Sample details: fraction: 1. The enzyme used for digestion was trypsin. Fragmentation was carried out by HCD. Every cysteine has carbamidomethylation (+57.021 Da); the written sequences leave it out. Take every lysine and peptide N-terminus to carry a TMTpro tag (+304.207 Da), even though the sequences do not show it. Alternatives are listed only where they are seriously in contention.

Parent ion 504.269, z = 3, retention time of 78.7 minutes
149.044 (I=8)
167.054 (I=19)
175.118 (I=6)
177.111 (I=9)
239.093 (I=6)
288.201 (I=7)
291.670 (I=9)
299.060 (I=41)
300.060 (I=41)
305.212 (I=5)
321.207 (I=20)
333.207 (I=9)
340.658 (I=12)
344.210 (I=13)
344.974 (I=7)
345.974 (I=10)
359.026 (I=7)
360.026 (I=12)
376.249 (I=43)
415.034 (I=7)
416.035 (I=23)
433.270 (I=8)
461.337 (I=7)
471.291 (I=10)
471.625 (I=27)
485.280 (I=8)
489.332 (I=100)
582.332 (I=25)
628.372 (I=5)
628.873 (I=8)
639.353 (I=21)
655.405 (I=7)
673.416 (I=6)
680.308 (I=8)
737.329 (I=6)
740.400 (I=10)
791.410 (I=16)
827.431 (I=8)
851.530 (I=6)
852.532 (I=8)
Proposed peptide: ALPSTGPQS[Phospho]LR
Confidence in the match: 0.98
Not ruled out: none
PTMs: phosphorylation on S9
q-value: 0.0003
Precursor neutral mass: 1509.785 Da
Assignments:
y(1) 175.118
y(2) 288.201
y(5)-H3PO4 2+ 291.670
whole tag 305.212
y(5) 2+ 340.658
b(1) 376.249
a(2) 461.337
y(4)-H3PO4 485.280
b(2) 489.332
y(5)-H3PO4 582.332
y(6)-H3PO4 639.353
b(4)-H2O 655.405
b(4) 673.416
y(5) 680.308
y(6) 737.329
y(7)-H3PO4 740.400
y(8)-H3PO4 827.431